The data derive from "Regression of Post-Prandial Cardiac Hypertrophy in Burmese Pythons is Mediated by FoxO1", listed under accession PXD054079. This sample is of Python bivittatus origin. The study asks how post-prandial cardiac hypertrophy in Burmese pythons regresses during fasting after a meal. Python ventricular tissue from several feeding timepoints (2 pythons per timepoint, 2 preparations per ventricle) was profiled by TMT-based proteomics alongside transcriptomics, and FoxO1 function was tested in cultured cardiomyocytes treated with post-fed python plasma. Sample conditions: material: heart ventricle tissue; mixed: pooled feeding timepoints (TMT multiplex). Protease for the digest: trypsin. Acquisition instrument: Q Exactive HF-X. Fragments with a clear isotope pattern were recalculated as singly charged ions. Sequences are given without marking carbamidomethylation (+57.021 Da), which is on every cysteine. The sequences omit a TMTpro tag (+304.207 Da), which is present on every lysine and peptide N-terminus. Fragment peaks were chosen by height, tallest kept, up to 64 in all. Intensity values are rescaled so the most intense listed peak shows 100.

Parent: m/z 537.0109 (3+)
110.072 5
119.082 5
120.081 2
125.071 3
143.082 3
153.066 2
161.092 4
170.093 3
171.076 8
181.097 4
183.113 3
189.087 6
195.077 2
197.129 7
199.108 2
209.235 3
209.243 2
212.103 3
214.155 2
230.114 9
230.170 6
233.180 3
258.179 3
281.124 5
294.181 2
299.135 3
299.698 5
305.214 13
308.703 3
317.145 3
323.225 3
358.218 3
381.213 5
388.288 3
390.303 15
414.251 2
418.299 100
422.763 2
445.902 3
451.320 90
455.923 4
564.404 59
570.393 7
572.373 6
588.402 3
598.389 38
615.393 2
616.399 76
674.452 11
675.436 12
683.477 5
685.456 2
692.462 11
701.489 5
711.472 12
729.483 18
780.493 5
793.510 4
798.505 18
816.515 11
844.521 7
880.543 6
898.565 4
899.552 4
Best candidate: IPTISTQLK [0.99]
Modified residues: only the fixed ones
Calculated mass: 1608.0107 Da
Precursor mass error: +0.1 ppm
Matched intensity: 80%
Bond coverage: 7 of 8
Protein's organism: Python bivittatus
Residues whose order the peaks leave open: P2-T3
Marked peaks: int. ST-CO at 161.09; int. ST-H2O at 171.08; int. PT-H2O at 181.10; int. ST at 189.09; int. PT at 199.11; int. TQ-H2O at 212.10; int. TQ at 230.11; int. STQ-H2O at 299.14; tag ion at 305.21; int. STQ at 317.15; a1 at 390.30; b1 at 418.30; y1 at 451.32; y2 at 564.40; a3 at 588.40; b3-H2O at 598.39; b3 at 616.40; y3-H2O at 674.45; y3-NH3 at 675.44; y3 at 692.46; a4 at 701.49; b4-H2O at 711.47; b4 at 729.48; y4 at 793.51; b5-H2O at 798.51; b5 at 816.52; y5 at 880.54; b6-H2O at 899.55